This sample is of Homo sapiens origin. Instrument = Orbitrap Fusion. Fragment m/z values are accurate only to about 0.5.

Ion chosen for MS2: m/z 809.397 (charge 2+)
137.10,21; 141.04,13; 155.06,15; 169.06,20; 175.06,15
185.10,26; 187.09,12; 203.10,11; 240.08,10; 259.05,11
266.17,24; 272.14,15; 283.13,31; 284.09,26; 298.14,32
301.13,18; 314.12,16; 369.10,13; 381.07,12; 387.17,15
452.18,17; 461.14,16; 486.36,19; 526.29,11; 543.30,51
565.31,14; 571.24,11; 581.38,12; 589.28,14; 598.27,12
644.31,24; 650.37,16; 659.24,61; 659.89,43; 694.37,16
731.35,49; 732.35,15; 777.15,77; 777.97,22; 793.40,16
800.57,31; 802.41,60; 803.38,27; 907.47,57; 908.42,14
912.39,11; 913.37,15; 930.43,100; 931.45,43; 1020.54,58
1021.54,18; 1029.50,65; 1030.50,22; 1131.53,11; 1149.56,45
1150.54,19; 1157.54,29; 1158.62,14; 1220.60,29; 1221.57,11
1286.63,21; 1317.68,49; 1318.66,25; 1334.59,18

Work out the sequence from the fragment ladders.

The precursor's neutral mass is 1616.779 Da, given m/z 809.397 and charge 2+.

y series | from C-terminus | start H2O + H+ (19.018):
y? 155.06: +136.04 = residues not identified by this step
y? 565.31: +410.25 = residues not identified by this step
y? 694.37: +129.06 = E
y? 793.40: +99.03 = V
y? 907.47: +114.07 = N
y? 1020.54: +113.07 = L/I
y? 1149.56: +129.02 = E
y? 1220.60: +71.04 = A
y? 1317.68: +97.08 = P
From the last y ion to the whole peptide (MH+): 300.11 = possibly H + Y, or N + W

b series (read from the N-terminus; start 1.007, a proton):
b? 187.09: +186.08 = possibly W, or A + D, or E + G, or S + V
b? 301.13: +114.04 = N
b? 598.27: +297.14 = possibly C(+57.02) + H
b? 1334.59: +736.32 = residues not identified by this step
Beyond the last b ion, up to the whole peptide (MH+, less water): 265.19 = possibly H + K/Q

Between the cleavages of b 1334.59 and y 565.31, by the precursor mass: 281.11 = residues not identified by this step
Between the cleavages of b 1334.59 and y 155.06, by the precursor mass: 129.14 = E

The steps fix <gap 186.08>NPAELNVE<gap 281.11>E<gap 136.04>, where a mass stands for residues that they leave open. L = Leu or Ile.

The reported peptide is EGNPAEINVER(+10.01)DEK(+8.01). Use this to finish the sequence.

EG weighs 186.064, for the gap of 186.08.
R(+10.01)D weighs 281.136, for the gap of 281.11.
K(+8.01) weighs 136.109, for the gap of 136.04.
The whole peptide comes to 1616.776 Da, against 1616.779 measured.

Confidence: 0.99
Marked peaks:
659.24 → y11²⁺
1020.54 → y8
907.47 → y7
1317.68 → y11
1149.56 → y9
283.13 → b3-H2O
800.57 → p-H2O²⁺
1220.60 → y10
1318.66 → y11 isotope
266.17 → y2-H2O
137.10 → y1-H2O
169.06 → b2-H2O
1150.54 → y9 isotope
301.13 → b3
1021.54 → y8 isotope
1334.59 → b12
452.18 → b5-NH3
793.40 → y6
694.37 → y5
155.06 → y1
908.42 → y7 isotope
565.31 → y4
187.09 → b2
381.07 → b4-NH3
598.27 → b6
1131.53 → y9-H2O
1221.57 → y10 isotope